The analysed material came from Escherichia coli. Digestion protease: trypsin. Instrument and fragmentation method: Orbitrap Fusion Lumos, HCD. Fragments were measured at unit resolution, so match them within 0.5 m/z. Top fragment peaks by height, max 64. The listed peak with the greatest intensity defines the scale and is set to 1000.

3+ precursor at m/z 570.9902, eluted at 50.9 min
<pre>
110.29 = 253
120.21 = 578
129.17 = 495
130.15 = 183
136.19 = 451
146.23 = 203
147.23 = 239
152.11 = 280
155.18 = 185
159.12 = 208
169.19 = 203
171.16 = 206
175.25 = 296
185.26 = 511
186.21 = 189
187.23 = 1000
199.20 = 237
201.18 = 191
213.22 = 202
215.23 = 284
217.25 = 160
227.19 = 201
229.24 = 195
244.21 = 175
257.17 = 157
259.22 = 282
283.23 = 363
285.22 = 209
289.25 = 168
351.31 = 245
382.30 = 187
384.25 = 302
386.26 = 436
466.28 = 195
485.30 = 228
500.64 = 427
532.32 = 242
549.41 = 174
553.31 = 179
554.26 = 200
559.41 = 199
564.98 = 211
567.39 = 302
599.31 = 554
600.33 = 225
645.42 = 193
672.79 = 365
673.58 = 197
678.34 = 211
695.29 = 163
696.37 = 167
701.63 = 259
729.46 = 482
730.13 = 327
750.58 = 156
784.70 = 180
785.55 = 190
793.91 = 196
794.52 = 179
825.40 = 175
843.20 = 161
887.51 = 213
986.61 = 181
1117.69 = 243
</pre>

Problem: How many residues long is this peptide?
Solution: The peptide is 15 residues long.

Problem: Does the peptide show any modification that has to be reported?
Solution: No.

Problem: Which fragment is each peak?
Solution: y1 = 175.25, a2 = 185.26, b2 = 213.22, y13+++ = 500.64, y4 = 532.32, y9++ = 559.41, y5 = 645.42, y11++ = 672.79, y12++ = 701.63, y7 = 887.51, y8 = 986.61, y9 = 1117.69

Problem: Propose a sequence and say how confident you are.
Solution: VLPGQVMVELIKNDR (confidence 0.99)